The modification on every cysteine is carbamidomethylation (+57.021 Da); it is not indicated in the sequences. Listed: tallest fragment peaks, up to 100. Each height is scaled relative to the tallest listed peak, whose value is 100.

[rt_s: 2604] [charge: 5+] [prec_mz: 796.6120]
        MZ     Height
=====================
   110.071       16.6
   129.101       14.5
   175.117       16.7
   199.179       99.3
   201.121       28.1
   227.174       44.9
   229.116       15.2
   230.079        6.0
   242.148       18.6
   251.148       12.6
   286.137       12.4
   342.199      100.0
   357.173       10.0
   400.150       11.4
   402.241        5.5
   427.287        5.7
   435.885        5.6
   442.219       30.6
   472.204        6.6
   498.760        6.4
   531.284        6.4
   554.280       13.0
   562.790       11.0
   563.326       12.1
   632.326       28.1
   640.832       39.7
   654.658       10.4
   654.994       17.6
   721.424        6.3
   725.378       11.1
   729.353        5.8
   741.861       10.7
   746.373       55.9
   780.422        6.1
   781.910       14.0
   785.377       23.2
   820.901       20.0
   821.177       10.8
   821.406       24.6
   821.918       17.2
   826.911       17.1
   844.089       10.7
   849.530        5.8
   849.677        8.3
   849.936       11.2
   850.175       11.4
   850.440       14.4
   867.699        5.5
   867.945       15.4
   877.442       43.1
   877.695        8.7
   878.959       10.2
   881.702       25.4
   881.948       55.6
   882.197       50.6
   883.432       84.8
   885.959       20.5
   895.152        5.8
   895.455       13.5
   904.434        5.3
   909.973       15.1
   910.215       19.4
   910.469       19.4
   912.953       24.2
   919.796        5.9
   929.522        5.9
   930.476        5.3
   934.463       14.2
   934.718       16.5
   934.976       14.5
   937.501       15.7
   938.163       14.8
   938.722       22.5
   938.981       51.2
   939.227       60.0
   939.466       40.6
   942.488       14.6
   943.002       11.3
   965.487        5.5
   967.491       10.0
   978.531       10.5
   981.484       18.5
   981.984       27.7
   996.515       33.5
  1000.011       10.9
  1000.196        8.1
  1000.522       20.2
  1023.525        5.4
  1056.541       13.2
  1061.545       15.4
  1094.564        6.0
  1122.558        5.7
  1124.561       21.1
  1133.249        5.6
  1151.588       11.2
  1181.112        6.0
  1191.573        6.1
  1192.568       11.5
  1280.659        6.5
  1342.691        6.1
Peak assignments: y1 +R = 175.117 | y3 +NI = 402.241 | y4 +E = 531.284 | y5 +T = 632.326 | y6 +N = 746.373 | y7 +H = 883.432 | y7^2 = 442.219 | y8 +I = 996.515 | y8^2 = 498.760 | y9 +Q = 1124.561 | y9^2 = 562.790 | y11 +GV = 1280.659 | y11^2 = 640.832 | y13^2 +SD = 741.861 | y14^2 +S = 785.377 | y15^2 +A = 820.901 | y16^2 +L = 877.442 | y17^2 +A = 912.953 | y18^2 +H = 981.484 | y18^3 = 654.658 | y20^2 +LL = 1094.564 | y26^3 = 937.501 | y30^3 = 1061.545 | b2 +LL = 227.174 | b3 +D = 342.199 | b23^3 = 780.422 | y6-17 = 729.353 | y9-17^2 = 554.280 | y17-17^2 = 904.434 | b10-18 = 965.487 | a2 = 199.179 | internal LD-28 = 201.121 | internal LD = 229.116 | internal QI = 242.148 | internal LH = 251.148 | internal DLG = 286.137 | internal ENI = 357.173 | Imm-H = 110.071 | y18^3 isotope = 654.994 | y15^2 isotope = 821.406 | y18^2 isotope = 981.984
Proposed sequence: LLDLGADVN(deam)AADKHGKTALLHALASSDGVQIHNTENIR
Confidence: 0.85
Alternative assignments: LLDLGADVNAADKHGKTALLHALASSDGVQIHNTENIR isolated at M+1 [0.10]
Deamidation and a 13C precursor both add about 1 Da.
Mods: deamidation on N9
Matched intensity: 53%
Bond coverage: 20 of 37
Taxon: Homo sapiens

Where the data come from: Sample organism: Homo sapiens. Cleaved with trypsin. How were the ions fragmented? By HCD.